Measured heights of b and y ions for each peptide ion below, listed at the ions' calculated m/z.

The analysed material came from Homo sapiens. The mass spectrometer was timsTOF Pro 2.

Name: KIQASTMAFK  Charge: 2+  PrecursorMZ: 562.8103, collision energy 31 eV
294.181;100 y2
365.218;42 y3
441.282;58 b4
496.259;35 y4
597.307;31 y5
629.362;47 b6
684.339;41 y6
755.376;55 y7
760.402;40 b7
831.439;9 b8
883.434;61 y8
996.518;69 y9

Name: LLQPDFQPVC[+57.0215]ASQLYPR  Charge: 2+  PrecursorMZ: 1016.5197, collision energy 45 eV
272.172;57 y2
355.234;36 b3
435.235;100 y3
567.314;55 b5
676.378;65 y5
714.382;57 b6
763.410;32 y6
834.447;28 y7
842.441;36 b7
994.477;55 y8
1190.599;85 y10
1318.657;16 y11
1356.662;52 b12
1465.726;59 y12
1677.805;44 y14

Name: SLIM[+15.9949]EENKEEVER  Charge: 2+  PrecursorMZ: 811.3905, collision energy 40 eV
314.207;44 b3
403.230;76 y3
532.273;89 y4
661.315;56 y5
719.328;80 b6
789.410;58 y6
903.453;49 y7
1032.496;100 y8
1161.538;69 y9

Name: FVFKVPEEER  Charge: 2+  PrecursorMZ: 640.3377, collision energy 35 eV
247.144;15 b2
304.162;20 y2
394.213;6 b3
433.204;2 y3
522.307;8 b4
562.247;10 y4
621.376;18 b5
659.299;100 y5
758.368;23 y6
886.463;15 y7
1033.531;9 y8
1132.600;2 y9

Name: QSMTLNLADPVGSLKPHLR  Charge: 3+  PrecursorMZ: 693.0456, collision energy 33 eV
425.262;22 y3
454.277;54 y8++
522.315;21 y4
552.338;21 y10++
645.370;100 y12++
650.410;20 y5
758.933;49 y14++
907.547;12 y8
975.035;68 y18++
1103.668;22 y10
1218.695;11 y11
1289.732;27 y12

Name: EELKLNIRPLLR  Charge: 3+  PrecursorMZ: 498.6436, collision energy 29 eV
259.092;47 b2
384.266;22 y6++
441.288;100 y7++
497.830;73 y8++
498.340;66 y4
561.877;73 y9++
618.419;37 y10++
660.406;32 b11++
682.940;35 y11++

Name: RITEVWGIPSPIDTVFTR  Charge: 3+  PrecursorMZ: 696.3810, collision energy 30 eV
423.235;28 y3
474.761;100 y8++
500.283;17 b4
518.277;35 y9++
522.303;79 y4
526.798;22 b9++
566.803;68 y10++
599.351;38 b5
618.840;42 b11++
623.346;44 y11++
623.351;23 y5
738.378;42 y6
842.452;61 b7
851.462;46 y7
948.515;26 y8
955.536;80 b8
1035.547;21 y9
1132.600;61 y10
1139.621;19 b10
1302.705;36 y12

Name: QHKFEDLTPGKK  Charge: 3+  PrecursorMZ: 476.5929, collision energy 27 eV
332.229;75 y3
429.282;58 y4
530.330;41 y5
581.827;100 y10++
643.414;33 y6
758.441;31 y7

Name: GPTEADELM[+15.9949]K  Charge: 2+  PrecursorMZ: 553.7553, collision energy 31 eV
256.129;29 b3
294.148;16 y2
385.172;11 b4
407.232;24 y3
536.275;33 y4
571.236;13 b6
651.302;40 y5
700.278;12 b7
722.339;100 y6
813.362;13 b8
851.382;35 y7
952.429;16 y8

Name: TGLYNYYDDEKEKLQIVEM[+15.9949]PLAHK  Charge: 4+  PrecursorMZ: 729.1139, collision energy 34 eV
272.160;62 b3
284.172;41 y2
356.694;45 y6++
435.224;93 b4
470.750;48 y8++
527.292;62 y9++
549.267;12 b5
565.346;100 y5
591.321;10 y10++
776.432;10 y13++
840.479;11 y14++
841.424;46 y7
875.393;54 b7
940.492;46 y8
962.514;68 y16++
1020.028;35 y17++
1053.576;27 y9
1101.534;22 b18++
1101.559;27 y18++
1181.635;11 y10
1240.112;36 y20++

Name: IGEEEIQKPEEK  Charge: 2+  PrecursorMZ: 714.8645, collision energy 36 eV
276.155;16 y2
300.155;9 b3
405.198;31 y3
429.198;24 b4
502.251;100 y4
558.241;17 b5
630.346;90 y5
671.325;18 b6
758.404;26 y6
799.383;13 b7
871.488;26 y7
927.478;12 b8
1000.531;25 y8
1024.531;17 b9
1129.573;10 y9
1153.573;7 b10
1258.616;15 y10
1282.616;5 b11
1315.638;6 y11

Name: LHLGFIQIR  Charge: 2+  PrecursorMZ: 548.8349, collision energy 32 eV
251.150;60 b2
288.203;38 y2
364.234;39 b3
421.256;24 b4
529.346;64 y4
568.324;65 b5
676.414;37 y5
681.408;28 b6
733.436;95 y6
809.467;20 b7
846.520;100 y7